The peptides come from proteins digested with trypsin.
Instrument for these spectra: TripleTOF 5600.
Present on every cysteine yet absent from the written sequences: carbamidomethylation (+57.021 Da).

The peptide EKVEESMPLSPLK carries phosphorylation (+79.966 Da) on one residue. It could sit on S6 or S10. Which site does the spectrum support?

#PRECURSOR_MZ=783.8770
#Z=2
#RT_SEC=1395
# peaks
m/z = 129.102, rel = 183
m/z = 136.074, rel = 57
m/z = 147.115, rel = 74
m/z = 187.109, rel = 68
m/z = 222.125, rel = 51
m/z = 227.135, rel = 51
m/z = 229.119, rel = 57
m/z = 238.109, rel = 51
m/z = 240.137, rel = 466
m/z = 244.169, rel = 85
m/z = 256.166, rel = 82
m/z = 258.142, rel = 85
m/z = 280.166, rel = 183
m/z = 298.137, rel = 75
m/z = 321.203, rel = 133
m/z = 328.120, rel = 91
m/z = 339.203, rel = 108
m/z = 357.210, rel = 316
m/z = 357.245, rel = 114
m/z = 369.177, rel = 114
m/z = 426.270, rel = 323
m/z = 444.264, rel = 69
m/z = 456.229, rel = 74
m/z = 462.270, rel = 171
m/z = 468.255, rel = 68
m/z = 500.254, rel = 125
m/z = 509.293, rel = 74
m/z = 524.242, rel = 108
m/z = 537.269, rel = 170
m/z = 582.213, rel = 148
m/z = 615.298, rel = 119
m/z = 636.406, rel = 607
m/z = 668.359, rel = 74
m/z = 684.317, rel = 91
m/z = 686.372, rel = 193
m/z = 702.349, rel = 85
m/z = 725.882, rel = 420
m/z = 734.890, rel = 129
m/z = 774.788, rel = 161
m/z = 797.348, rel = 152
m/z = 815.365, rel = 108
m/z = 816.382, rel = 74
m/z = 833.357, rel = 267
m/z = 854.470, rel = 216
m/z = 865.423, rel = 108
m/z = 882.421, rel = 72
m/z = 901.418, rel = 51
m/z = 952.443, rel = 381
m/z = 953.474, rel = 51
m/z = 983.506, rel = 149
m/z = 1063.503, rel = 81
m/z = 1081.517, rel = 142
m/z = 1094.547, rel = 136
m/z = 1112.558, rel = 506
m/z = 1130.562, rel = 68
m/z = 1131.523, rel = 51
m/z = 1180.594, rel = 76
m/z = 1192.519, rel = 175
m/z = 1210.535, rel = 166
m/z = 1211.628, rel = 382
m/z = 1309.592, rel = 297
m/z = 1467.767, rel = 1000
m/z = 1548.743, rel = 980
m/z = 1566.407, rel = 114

S10, not S6, is consistent with y4 at 524.242, b7 at 833.357 and y7 at 865.423. The site is S10, and the peptide is written EKVEESMPLS[Phospho]PLK.

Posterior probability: 99%
What each peak is: 636.406 y6-98 | 1112.558 y10-98 | 240.137 b2-18 | 1211.628 y11-98 | 952.443 y8 | 426.270 y4-98 | 357.210 b3 | 1309.592 y11 | 833.357 b7 | 854.470 y8-98 | 129.102 y1-18 | 1192.519 y10-18 | 1210.535 y10 | 983.506 y9-98 | 734.890 prec-98^2 | 615.298 b5 | 357.245 y3 | 339.203 b3-18 | 524.242 y4 | 815.365 b7-18 | 865.423 y7 | 684.317 b6-18 | 258.142 b2 | 1063.503 y9-18 | 147.115 y1